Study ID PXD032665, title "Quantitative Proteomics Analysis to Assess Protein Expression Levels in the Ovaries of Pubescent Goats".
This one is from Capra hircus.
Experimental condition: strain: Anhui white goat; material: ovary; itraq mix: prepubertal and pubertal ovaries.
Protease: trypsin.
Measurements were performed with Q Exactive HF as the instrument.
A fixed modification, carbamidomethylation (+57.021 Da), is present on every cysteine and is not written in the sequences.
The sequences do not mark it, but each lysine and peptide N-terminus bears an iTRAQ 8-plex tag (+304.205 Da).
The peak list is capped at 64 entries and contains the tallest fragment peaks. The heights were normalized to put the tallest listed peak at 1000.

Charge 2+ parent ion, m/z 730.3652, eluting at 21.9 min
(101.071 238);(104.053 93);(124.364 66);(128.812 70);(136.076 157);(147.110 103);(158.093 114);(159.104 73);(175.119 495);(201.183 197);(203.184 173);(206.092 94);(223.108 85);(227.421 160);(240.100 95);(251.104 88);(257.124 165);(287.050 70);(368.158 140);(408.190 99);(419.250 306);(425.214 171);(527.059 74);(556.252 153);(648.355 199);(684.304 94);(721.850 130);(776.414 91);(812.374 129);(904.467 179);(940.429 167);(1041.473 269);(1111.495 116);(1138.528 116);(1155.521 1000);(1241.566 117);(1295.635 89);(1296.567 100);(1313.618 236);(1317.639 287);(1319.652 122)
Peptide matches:
1) NTQQQMSYR	very high, 99%
Mods: only the fixed ones
Formula: C53[13C]7H98N19[15N]O20S
Precursor mass error: -2.3 ppm
Share of listed intensity explained: 49%
Backbone bonds with an ion: 7 of 8
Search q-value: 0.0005
From protein: Abraxas 2, BRISC complex subunit (ABRAXAS2, A0A452FJT6)
Taxon: Capra hircus
Observed mass: 1458.716 Da
Matched peaks: 175.119 y1 +R | 425.214 y3 +SY | 556.252 y4 +M | 684.304 y5 +Q | 812.374 y6 +Q | 940.429 y7 +Q | 1041.473 y8 +T | 419.250 b1 +N | 648.355 b3 +TQ | 776.414 b4 +Q | 904.467 b5 +Q | 158.093 y1-NH3 | 408.190 y3-NH3 | 721.850 p-NH3 2+ | 223.108 internal-SY-CO | 251.104 internal-SY | 257.124 internal-QQ | 101.071 imm(Q) | 104.053 imm(M) | 136.076 imm(Y)